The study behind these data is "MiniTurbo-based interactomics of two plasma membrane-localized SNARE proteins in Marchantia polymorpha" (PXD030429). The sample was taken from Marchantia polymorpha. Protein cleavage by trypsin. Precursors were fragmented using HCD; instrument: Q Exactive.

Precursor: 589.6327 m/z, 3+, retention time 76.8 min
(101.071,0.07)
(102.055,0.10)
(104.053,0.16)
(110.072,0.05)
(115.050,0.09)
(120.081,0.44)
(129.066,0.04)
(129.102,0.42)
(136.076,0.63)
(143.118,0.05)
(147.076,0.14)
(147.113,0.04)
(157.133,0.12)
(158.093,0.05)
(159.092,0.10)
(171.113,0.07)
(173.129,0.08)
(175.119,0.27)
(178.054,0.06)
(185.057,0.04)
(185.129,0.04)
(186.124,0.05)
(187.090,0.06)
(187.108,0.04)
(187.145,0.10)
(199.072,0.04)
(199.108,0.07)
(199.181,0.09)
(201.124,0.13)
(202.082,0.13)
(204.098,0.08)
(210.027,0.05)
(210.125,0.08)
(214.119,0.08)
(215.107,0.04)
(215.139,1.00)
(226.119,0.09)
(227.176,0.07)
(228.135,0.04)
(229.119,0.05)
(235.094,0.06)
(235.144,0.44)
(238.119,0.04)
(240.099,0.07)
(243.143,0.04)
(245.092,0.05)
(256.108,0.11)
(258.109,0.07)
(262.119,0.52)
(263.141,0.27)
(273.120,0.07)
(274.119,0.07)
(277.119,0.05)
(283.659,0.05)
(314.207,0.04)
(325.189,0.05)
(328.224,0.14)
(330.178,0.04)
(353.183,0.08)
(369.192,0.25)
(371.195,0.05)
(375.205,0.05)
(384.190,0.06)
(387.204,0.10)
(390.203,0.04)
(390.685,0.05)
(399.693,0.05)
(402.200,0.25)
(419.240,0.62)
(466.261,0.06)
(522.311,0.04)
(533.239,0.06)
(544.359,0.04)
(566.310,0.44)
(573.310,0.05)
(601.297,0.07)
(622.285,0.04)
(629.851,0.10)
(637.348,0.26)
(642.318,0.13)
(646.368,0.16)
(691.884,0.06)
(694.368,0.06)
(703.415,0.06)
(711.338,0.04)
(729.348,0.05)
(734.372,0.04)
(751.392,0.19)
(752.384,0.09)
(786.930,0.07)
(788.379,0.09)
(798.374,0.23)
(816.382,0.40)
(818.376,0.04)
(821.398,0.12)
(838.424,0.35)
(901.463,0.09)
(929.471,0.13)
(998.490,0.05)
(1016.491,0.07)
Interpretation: NERLESSISNAFPFR
Confidence: high, 99%
Lower-ranked matches: none
Modified residues: none
Formula: C77H119N23O25
Explained intensity: 36%
Bond coverage: 9 of 14
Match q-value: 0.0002
From protein: RAF-like serine/threonine-protein kinase PRAF (PRAF, A0A2R6XIK6)
Residues whose order the peaks leave open: N1-E5, P13-F14
Annotation: imm E 102.055, imm F 120.081, y1-NH3 158.093, y1 175.119, y3(2+) 210.125, SNA internal 273.120, y4(2+) 283.659, b7-H2O(2+) 399.693, SISN internal 402.200, y3 419.240, y4 566.310, b11(2+) 601.297, y5 637.348, b5 642.318, b6-H2O 711.338, b6 729.348, y6-NH3 734.372, y6 751.392, b14-NH3(2+) 788.379, b7-H2O 798.374, b7 816.382, y7-NH3 821.398, y7 838.424, b8 929.471, b9-H2O 998.490, b9 1016.491